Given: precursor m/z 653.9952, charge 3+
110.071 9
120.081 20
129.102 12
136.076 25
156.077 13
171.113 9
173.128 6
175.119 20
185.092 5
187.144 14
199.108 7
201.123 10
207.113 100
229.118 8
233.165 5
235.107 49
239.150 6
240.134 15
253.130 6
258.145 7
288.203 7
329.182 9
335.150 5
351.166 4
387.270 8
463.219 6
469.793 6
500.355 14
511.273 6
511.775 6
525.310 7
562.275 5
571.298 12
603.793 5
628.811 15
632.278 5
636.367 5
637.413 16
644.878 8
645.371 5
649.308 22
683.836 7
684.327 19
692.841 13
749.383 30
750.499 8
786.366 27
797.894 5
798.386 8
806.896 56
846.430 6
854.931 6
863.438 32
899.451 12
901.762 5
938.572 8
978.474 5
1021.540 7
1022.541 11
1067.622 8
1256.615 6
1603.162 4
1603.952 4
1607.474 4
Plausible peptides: {"SFIDLQDK[+114.0429]LHSNLC[+57.0215]R": "high"}
Formula: C83H134N26O27S | Backbone bonds with an ion: 12 of 14 | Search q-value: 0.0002 | Protein's organism: Phaffia rhodozyma | Precursor neutral mass: 1958.964 Da
Interpreted peaks: 110.071 immonium H | 120.081 immonium F | 175.119 y1 | 201.123 internal-ID-CO | 207.113 a2 | 229.118 internal-ID | 235.107 b2 | 335.150 y2 | 463.219 b4 | 562.275 y4 | 571.298 y8 2+ | 628.811 y9 2+ | 632.278 y5-NH3 | 649.308 y5 | 683.836 y10-H2O 2+ | 684.327 y10-NH3 2+ | 692.841 y10 2+ | 749.383 y11 2+ | 786.366 y6 | 797.894 y12-H2O 2+ | 798.386 y12-NH3 2+ | 806.896 y12 2+ | 854.931 y13-NH3 2+ | 863.438 y13 2+ | 899.451 y7 | 1256.615 y9

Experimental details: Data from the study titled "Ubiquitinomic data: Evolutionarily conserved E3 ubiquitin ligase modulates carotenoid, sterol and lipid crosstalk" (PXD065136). The sample was prepared from Phaffia rhodozyma. Sample details: strain: CBS 6938; material: cells; time: 12 h culture; extract: K-ε-GG ubiquitin remnant peptide enrichment. Protease used: trypsin. Acquisition: HCD on Q Exactive HF-X.